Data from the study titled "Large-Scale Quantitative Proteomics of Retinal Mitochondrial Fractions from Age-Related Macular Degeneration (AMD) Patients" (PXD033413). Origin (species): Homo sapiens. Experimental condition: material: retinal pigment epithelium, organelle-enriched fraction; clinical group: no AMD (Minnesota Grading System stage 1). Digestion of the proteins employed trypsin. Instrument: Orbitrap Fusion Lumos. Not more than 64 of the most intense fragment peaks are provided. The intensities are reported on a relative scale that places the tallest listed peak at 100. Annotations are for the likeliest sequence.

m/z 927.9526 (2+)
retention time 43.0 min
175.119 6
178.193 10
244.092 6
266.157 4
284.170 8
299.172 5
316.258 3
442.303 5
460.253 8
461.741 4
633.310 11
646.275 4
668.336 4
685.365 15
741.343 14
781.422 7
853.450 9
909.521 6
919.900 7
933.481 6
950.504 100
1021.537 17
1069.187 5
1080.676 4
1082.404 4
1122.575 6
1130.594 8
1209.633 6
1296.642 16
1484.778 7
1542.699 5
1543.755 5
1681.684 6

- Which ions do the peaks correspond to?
  - 175.119: y1
- 460.253: y4
- 685.365: y6
- 853.450: y8
- 950.504: y9
- 1021.537: y10
- 1122.575: y11
- 1209.633: y12
- 1296.642: y13
- 1542.699: y15
- 646.275: b6
- 668.336: y6-NH3
- 933.481: y9-NH3
- 244.092: internal QD

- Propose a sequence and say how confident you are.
  ALQDMSSTAPPAPQPSTR
Assignment confidence: secure, 99%
Other candidates: none found

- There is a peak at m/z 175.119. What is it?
  At m/z 175.119: y1, corresponding to the last residue (R), charge 1+.

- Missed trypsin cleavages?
  No missed sites.

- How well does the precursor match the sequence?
  Calculated m/z 927.9544 implies an error of -1.9 ppm.

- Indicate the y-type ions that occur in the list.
  y1, y4, y6, y8, y9, y10, y11, y12, y13 and y15.